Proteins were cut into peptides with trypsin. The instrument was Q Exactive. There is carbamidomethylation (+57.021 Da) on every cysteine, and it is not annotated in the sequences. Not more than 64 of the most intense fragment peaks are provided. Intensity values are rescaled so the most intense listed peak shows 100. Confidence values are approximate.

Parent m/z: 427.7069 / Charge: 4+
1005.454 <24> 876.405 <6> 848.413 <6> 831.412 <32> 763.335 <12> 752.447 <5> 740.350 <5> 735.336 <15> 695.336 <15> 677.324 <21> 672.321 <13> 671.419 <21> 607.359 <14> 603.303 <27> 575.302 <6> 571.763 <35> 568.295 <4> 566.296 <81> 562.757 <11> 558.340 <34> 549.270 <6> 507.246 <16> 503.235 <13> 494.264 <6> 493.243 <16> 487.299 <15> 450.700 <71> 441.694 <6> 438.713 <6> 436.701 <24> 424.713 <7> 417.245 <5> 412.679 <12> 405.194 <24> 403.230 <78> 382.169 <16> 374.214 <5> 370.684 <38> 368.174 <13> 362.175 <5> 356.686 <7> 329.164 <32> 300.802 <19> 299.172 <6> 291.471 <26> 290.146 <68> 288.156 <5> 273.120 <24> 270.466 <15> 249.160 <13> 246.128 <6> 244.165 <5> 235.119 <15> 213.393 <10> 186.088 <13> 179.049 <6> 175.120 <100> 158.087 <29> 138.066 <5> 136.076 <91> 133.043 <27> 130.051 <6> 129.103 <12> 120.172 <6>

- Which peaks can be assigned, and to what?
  [(175.12, "y1"), (290.15, "y2"), (403.23, "y3"), (566.30, "y4"), (695.34, "y5"), (235.12, "b2"), (603.30, "b5"), (370.68, "b6++"), (450.70, "b7++"), (300.80, "b7+++"), (507.25, "b8++"), (571.76, "b9++"), (273.12, "y2-NH3"), (549.27, "y4-NH3"), (677.32, "y5-H2O"), (362.18, "b6-NH3++"), (441.69, "b7-H2O++"), (562.76, "b9-H2O++"), (575.30, "a5"), (763.34, "internal PDRPHC"), (133.04, "immonium C(cam)"), (136.08, "immonium Y")]

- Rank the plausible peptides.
  #1 HPDRPHCLEYIDR, 99%

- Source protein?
  Acetyl-coenzyme A carboxylase carboxyl transferase subunit alpha (accA, Q57AM5), residues 66 to 78.

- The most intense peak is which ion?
  The peak at m/z 175.120 belongs to y1, i.e. the last residue (R), charge 1+.